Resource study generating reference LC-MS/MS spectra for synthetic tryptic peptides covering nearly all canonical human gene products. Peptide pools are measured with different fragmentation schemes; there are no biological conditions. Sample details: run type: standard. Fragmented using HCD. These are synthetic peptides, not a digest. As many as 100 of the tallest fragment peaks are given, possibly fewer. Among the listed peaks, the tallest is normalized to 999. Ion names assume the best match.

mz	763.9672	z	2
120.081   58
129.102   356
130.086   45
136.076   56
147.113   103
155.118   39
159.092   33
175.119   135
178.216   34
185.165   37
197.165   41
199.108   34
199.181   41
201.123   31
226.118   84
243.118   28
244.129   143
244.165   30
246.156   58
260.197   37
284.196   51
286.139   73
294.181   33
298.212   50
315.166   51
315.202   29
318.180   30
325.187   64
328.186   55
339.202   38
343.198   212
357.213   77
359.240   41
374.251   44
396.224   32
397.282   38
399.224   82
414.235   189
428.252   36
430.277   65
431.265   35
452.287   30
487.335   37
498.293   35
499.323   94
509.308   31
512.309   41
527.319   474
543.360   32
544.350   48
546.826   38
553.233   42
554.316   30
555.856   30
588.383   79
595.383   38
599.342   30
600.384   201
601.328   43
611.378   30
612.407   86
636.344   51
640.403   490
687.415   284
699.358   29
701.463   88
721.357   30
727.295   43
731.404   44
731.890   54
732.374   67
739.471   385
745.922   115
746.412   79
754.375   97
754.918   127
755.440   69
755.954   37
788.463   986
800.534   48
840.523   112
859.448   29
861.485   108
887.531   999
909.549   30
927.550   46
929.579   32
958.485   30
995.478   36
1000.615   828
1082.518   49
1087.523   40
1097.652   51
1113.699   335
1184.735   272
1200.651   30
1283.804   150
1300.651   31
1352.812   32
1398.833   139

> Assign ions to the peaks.
  175.119 y1
  201.123 internal VT
  226.118 b2-H2O
  244.129 b2
  246.156 y2
  284.196 internal VAL
  286.139 internal DVA
  298.212 internal ALL
  315.202 a3
  325.187 b3-H2O
  343.198 b3
  359.240 y3
  396.224 b4-H2O
  397.282 internal VALL
  399.224 internal DVAL
  414.235 b4
  430.277 y4
  499.323 a5
  509.308 b5-H2O
  527.319 b5
  543.360 y5
  600.384 y6
  612.407 a6
  640.403 b6
  687.415 y7
  739.471 b7
  788.463 y8
  840.523 b8
  887.531 y9
  909.549 b9-H2O
  927.550 b9
  1000.615 y10
  1097.652 b11
  1113.699 y11
  1184.735 y12
  1283.804 y13
  1352.812 b14
  1398.833 y14

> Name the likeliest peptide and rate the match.
KDVALLVTSGLALAR
Assignment confidence: 99%
Other candidates: none close

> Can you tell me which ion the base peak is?
m/z 887.531 is identified as y9, representing the last 9 residues (VTSGLALAR), charge 1+.

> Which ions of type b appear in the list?
b2, b3, b4, b5, b6, b7, b8, b9, b11 and b14.